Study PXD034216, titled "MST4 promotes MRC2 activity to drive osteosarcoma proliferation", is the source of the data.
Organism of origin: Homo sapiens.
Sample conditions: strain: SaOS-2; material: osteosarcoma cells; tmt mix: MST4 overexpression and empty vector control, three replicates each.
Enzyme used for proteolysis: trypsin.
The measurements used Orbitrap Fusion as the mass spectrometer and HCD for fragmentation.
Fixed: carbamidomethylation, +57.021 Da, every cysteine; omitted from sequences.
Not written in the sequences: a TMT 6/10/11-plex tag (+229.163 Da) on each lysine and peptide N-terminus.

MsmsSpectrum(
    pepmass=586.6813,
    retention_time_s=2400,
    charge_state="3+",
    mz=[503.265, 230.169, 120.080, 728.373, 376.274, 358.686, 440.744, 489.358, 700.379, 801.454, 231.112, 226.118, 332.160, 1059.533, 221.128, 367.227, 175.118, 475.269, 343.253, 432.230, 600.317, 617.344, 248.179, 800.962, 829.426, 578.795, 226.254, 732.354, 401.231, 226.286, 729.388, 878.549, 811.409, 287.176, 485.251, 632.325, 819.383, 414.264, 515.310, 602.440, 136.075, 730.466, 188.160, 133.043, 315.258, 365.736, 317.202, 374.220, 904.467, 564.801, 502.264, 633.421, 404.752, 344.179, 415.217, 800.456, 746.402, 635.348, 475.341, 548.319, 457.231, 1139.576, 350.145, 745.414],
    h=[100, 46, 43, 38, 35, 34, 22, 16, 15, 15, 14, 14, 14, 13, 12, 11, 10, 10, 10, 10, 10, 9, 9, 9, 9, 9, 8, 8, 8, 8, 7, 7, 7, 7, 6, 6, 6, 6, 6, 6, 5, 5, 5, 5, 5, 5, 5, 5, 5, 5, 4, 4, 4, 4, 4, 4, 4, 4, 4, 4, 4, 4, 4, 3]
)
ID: LHREDFEILK
Chance of being right: 0.50
Next best: LHREDFEIIK [0.50]
Fragment matches for the first candidate: y1 at 376.274 | y2 at 489.358 | y3 at 602.440 | y5 at 878.549 | b1 at 343.253 | b5++ at 440.744 | b7++ at 578.795 | b8++ at 635.348 | b4-H2O++ at 374.220 | b5-NH3++ at 432.230 | b7-NH3 at 1139.576 | a1 at 315.258 | imm(F) at 120.080 | cleaved tag at 230.169